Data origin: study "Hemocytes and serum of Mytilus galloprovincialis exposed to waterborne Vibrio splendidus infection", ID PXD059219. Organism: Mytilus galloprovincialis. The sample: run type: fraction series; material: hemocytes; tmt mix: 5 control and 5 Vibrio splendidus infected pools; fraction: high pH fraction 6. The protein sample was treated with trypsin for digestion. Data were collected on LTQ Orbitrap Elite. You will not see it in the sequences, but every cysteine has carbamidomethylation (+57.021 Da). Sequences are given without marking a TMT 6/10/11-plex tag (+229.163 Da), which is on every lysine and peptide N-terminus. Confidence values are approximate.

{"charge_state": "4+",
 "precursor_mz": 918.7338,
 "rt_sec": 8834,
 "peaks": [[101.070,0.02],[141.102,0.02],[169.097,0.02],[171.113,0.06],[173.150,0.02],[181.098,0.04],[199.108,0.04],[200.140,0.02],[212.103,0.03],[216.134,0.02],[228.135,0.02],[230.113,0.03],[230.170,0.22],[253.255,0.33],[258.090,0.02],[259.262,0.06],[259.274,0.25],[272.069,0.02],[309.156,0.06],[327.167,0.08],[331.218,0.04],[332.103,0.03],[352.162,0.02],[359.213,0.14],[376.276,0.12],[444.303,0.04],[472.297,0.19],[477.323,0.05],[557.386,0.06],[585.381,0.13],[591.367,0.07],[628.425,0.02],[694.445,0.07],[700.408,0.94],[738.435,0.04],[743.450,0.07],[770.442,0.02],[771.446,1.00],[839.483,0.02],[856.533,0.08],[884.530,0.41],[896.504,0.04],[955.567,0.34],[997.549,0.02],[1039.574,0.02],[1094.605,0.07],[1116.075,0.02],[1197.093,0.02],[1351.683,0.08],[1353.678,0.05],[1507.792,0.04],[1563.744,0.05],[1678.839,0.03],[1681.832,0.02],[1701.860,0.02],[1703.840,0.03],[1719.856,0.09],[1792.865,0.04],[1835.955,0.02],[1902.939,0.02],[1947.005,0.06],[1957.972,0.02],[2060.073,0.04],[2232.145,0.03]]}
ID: ELIDAIAPTQCGNLNLPDRPCPTGTFNTK
P(correct): 0.99
Precursor mass error: +5.7 ppm; Intensity explained: 81%; Taxon: Mytilus galloprovincialis; Order taken from the database: P8-C11, G12-N13, N15-L16, P17-D18, P20-C21
Assigned peaks: 101.070 -> immonium Q; 141.102 -> internal-AP-CO; 169.097 -> internal-AP; 171.113 -> internal-PT-CO; 181.098 -> internal-PT-H2O; 199.108 -> internal-PT; 200.140 -> internal-NL-CO; 212.103 -> internal-TQ-H2O; 228.135 -> internal-NL; 230.113 -> internal-TQ; 230.170 -> tag ion; 258.090 -> internal-PC; 309.156 -> internal-PTQ-H2O; 327.167 -> internal-PTQ; 331.218 -> a1; 332.103 -> internal-CGN; 359.213 -> b1; 376.276 -> y1; 444.303 -> a2; 472.297 -> b2; 477.323 -> y2; 557.386 -> a3; 585.381 -> b3; 591.367 -> y3; 700.408 -> b4; 738.435 -> y4; 743.450 -> a5; 771.446 -> b5; 839.483 -> y5; 856.533 -> a6; 884.530 -> b6; 896.504 -> y6; 955.567 -> b7; 997.549 -> y7; 1094.605 -> y8; 1116.075 -> y18(2+); 1351.683 -> y10; 1507.792 -> y11; 1701.860 -> y13-H2O; 1719.856 -> y13; 1947.005 -> y15; 2060.073 -> y16